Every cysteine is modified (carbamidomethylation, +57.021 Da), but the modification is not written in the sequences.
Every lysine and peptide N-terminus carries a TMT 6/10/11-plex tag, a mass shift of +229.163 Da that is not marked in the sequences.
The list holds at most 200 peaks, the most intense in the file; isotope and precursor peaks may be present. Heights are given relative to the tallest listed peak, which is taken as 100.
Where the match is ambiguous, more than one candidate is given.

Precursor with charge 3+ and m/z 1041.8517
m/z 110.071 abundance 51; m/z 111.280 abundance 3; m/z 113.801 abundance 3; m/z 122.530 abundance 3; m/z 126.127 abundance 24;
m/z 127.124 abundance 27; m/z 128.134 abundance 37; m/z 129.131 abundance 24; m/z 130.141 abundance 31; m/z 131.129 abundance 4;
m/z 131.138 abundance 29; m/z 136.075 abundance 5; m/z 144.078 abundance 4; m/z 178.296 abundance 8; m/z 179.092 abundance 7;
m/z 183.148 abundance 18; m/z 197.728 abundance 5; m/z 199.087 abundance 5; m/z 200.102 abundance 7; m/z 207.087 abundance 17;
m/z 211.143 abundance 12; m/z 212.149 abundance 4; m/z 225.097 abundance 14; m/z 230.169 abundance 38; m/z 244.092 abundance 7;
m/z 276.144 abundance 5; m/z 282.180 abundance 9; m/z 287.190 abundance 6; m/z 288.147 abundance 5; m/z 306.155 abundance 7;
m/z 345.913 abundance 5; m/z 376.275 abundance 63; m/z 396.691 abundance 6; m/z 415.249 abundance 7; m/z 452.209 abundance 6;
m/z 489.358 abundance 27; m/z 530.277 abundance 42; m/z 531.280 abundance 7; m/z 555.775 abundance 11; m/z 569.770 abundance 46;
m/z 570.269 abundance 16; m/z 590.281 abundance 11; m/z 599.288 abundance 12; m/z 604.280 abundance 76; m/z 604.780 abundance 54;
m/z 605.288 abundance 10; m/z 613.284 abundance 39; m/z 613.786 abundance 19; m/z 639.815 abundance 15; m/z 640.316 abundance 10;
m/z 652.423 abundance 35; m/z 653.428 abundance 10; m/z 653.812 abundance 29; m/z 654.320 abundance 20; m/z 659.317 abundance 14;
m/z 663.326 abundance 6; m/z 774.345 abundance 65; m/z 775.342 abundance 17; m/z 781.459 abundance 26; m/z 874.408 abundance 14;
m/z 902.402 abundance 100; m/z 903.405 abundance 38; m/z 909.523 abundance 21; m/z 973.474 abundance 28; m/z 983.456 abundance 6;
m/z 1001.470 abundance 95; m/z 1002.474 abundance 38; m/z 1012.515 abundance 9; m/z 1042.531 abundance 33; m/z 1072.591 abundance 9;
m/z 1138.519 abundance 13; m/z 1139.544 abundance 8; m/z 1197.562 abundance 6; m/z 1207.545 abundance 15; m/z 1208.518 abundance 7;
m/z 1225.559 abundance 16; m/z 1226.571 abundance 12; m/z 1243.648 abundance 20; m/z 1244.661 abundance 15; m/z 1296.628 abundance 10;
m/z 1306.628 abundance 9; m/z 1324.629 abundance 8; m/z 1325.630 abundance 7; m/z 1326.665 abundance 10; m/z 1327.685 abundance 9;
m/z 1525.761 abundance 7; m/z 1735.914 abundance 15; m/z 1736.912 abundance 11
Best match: GQDEDQVHSVPIAQM(ox)GNYQEYLK, 99%
PTMs: oxidation on M15 | Molecular formula: C130[13C]8H213N33[15N]2O45S | Precursor error: -1.7 ppm | Residues whose order the peaks leave open: P11-M15, G16-N17
Ion assignments: 110.07 imm. H; 126.13 tag reporter; 127.12 tag reporter; 128.13 tag reporter; 129.13 tag reporter; 130.14 tag reporter; 131.14 tag reporter; 136.08 imm. Y; 183.15 int. PI-CO; 200.10 int. AQ; 207.09 int. HS-H2O; 211.14 int. PI; 212.15 int. PI 13C; 225.10 int. HS; 230.17 cleaved tag; 244.09 int. QD; 282.18 int. PIA; 287.19 b1+; 376.28 y1+; 415.25 b2+; 489.36 y2+; 530.28 b3+; 531.28 b3+ 13C; 569.77 b8++; 570.27 b8++ 13C; 604.28 b9-H2O++; 604.78 b9-H2O++ 13C; 613.28 b9++; 613.79 b9++ 13C; 652.42 y3+; 653.43 y3+ 13C; 653.81 b10-H2O++; 654.32 b10-H2O++ 13C; 659.32 b4+; 774.35 b5+; 775.34 b5+ 13C; 781.46 y4+; 874.41 a6+; 902.40 b6+; 903.41 b6+ 13C; 909.52 y5+; 973.47 a7+; 983.46 b7-H2O+; 1001.47 b7+; 1002.47 b7+ 13C; 1072.59 y6+; 1138.52 b8+; 1197.56 a9+; 1207.55 b9-H2O+; 1225.56 b9+; 1226.57 b9+ 13C; 1243.65 y8+; 1244.66 y8+ 13C; 1296.63 a10+; 1306.63 b10-H2O+; 1324.63 b10+; 1325.63 b10+ 13C; 1735.91 y13-CH4SO+; 1736.91 y13-CH4SO+ 13C

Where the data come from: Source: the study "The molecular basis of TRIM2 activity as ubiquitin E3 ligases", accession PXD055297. Species in the dataset: Homo sapiens and Mus musculus. The sample: method: TMT isobaric labelling, high pH reversed-phase fractionation, nanoLC-MS/MS DDA; fraction: fraction 10. Digestion protease: trypsin. Fragmentation by HCD.